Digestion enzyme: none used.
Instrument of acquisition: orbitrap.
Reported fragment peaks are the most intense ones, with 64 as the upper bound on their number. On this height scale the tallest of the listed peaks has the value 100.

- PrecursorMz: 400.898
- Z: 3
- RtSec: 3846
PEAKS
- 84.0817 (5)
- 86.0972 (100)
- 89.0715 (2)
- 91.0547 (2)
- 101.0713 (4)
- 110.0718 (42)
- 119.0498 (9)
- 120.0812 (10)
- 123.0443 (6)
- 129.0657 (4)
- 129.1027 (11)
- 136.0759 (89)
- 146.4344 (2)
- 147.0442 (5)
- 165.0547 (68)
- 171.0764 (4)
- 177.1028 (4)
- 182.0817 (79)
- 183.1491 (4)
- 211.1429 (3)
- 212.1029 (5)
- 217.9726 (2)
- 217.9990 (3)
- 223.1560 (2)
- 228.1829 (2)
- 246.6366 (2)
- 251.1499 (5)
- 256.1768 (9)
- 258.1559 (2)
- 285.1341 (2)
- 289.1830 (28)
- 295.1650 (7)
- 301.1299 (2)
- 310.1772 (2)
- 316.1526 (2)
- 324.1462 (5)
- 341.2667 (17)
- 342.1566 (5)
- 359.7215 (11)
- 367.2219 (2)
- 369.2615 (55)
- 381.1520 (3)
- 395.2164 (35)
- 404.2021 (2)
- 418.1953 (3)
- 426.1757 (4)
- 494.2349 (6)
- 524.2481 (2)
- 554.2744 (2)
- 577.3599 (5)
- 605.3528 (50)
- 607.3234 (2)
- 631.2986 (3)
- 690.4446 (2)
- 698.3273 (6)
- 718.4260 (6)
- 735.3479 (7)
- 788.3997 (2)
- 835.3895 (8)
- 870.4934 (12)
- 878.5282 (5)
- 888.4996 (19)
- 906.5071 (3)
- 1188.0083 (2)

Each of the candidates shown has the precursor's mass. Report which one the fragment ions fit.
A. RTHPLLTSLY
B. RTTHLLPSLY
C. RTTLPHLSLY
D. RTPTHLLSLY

Candidate A. Matching the b and y ions to the spectrum gives 9 for A, 4 for B, 4 for C and 4 for D.

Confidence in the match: high
Fragment annotation:
182.0817 → y(1)
295.1650 → y(2)
258.1559 → b(2)
395.2164 → b(3)
246.6366 → b(4)(2+)
605.3528 → b(5)
718.4260 → b(6)
359.7215 → b(6)(2+)
906.5071 → b(8)
888.4996 → b(8)-H2O
367.2219 → a(3)
577.3599 → a(5)
690.4446 → a(6)
183.1491 → PL-CO internal
211.1429 → PL internal
86.0972 → imm. L/I
110.0718 → imm. H
136.0759 → imm. Y